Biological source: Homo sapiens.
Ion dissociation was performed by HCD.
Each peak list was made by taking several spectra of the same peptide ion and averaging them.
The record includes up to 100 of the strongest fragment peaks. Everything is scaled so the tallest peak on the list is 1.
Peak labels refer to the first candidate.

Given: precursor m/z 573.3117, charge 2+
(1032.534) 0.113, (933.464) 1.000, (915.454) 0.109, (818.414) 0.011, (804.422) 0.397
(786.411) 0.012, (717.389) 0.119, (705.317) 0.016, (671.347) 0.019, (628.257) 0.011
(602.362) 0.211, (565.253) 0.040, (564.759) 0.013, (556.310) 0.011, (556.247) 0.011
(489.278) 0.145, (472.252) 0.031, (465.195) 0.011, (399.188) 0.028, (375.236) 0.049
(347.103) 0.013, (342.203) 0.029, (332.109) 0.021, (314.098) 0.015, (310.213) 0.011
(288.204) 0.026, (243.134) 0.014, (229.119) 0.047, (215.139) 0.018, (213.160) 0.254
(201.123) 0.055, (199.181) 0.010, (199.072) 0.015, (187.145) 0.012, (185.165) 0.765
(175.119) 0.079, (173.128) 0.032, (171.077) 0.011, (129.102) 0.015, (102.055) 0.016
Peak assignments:
y1 +R	175.12
y2 +I	288.20
y3 +S	375.24
y4 +N	489.28
y5 +I	602.36
y6 +D	717.39
y7 +S	804.42
y8 +E	933.46
y9 +V	1032.53
b2 +LV	213.16
b3 +E	342.20
y4-NH3	472.25
y7-H2O	786.41
y8-H2O	915.45
a2	185.17
int. SI-CO	173.13
int. SI	201.12
int. VE	229.12
int. ESD-H2O	314.10
int. ESD	332.11
Imm-E	102.06
Putative peptide: LVESDINSIR
How sure: 50%
Other contenders: LVESDINSLR, probability 50%